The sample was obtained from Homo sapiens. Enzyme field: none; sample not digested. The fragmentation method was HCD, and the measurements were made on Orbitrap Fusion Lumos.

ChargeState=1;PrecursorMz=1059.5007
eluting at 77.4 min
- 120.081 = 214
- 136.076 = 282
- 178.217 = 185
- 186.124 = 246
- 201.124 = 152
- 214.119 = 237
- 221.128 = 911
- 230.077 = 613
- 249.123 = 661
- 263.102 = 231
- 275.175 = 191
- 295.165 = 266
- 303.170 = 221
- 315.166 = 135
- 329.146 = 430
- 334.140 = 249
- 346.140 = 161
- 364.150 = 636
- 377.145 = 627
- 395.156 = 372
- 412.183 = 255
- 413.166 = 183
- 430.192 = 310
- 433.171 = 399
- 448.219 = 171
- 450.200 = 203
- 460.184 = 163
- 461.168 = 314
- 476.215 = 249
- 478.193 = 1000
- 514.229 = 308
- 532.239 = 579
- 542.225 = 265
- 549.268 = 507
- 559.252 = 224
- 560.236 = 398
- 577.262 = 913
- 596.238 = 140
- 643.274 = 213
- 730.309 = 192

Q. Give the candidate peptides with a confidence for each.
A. TFDNVTSYL, probability 99%

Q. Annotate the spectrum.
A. 120.081: F immonium, 136.076: Y immonium, 186.124: NV-CO internal, 201.124: VT internal, 214.119: NV internal, 221.128: a2, 230.077: DN internal, 249.123: b2, 263.102: FD internal, 295.165: y2, 315.166: NVT internal, 329.146: DNV internal, 364.150: b3, 377.145: FDN internal, 430.192: DNVT internal, 450.200: a4, 460.184: b4-H2O, 461.168: b4-NH3, 476.215: FDNV internal, 478.193: b4, 549.268: a5, 559.252: b5-H2O, 560.236: b5-NH3, 577.262: b5

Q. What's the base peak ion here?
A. m/z 478.193 corresponds to b4, i.e. the first 4 residues (TFDN), charge 1+.

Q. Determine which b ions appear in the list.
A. b2, b3, b4 and b5.

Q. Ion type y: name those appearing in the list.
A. y2.